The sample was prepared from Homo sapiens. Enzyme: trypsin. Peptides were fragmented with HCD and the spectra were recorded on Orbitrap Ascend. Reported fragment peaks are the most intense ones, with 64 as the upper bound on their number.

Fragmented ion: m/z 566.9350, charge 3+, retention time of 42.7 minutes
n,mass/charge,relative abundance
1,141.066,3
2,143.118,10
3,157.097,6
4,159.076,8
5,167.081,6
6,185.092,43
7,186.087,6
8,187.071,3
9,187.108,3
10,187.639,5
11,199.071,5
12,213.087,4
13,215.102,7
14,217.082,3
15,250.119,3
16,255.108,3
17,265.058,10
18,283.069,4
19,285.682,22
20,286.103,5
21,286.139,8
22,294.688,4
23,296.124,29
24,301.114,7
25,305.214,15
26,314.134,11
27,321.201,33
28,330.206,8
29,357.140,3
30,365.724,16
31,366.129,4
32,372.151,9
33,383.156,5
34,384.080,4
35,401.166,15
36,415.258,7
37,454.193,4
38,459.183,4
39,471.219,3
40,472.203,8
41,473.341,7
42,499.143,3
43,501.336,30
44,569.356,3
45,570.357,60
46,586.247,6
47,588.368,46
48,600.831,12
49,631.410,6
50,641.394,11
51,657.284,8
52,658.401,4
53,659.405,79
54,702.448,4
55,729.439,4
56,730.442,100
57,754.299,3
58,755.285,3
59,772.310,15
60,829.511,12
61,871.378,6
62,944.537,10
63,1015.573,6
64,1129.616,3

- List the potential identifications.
  (tmtpro)-PVSAAVDANASES(ph)P
Match probability: 99%
Alternative assignments: -

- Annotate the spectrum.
  283.069 (y2), 499.143 (y4), 501.336 (b2), 588.368 (b3), 659.405 (b4), 730.442 (b5), 829.511 (b6), 944.537 (b7), 1015.573 (b8), 1129.616 (b9), 185.092 (y2-H3PO4), 265.058 (y2-H2O), 314.134 (y3-H3PO4), 401.166 (y4-H3PO4), 472.203 (y5-H3PO4), 586.247 (y6-H3PO4), 657.284 (y7-H3PO4), 772.310 (y8-H3PO4), 871.378 (y9-H3PO4), 570.357 (b3-H2O), 641.394 (b4-H2O), 473.341 (a2), 631.410 (a4), 702.448 (a5), 141.066 (int(SA-H2O)), 159.076 (int(SA)), 186.087 (int(AN)), 187.071 (int(DA)), 187.108 (int(VS)), 199.071 (int(SE-H2O)), 215.102 (int(VD)), 217.082 (int(SE)), 286.139 (int(AVD)), 301.114 (int(DAN)), 372.151 (int(DANA)), 384.080 (int(SES(ph))), 305.214 (intact tag)

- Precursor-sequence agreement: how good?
  Theory gives m/z 566.9351; the error is then -0.1 ppm.

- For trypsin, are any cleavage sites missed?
  Missed cleavages: none.

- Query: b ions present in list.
  b2, b3, b4, b5, b6, b7, b8 and b9.